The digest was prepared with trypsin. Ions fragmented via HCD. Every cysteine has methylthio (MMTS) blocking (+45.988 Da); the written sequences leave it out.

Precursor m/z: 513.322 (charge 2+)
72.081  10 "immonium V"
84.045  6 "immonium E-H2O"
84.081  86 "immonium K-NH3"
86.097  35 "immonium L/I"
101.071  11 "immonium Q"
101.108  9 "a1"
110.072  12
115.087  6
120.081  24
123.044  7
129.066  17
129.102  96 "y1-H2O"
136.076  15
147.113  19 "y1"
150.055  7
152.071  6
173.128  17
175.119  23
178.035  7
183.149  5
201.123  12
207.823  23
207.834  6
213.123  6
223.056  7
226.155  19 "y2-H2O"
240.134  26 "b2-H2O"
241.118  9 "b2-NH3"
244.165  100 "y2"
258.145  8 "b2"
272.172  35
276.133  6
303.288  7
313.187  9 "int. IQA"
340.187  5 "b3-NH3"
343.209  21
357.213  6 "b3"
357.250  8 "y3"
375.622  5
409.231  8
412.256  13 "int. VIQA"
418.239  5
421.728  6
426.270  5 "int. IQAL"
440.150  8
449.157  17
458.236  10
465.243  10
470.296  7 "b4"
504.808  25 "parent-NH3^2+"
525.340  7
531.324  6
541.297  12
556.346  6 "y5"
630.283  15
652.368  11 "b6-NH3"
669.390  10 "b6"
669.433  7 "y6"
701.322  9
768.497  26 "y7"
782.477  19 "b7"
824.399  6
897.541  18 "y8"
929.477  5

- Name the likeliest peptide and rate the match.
  1. KEVIQALPK, probability 99%

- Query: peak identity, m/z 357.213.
  m/z 357.213 corresponds to b3, i.e. the first 3 residues (KEV), charge 1+.

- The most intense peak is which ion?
  m/z 244.165 is due to y2, that is, the last 2 residues (PK), charge 1+.

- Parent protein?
  Symplekin (Sympk, Q80X82), residues 901 to 909.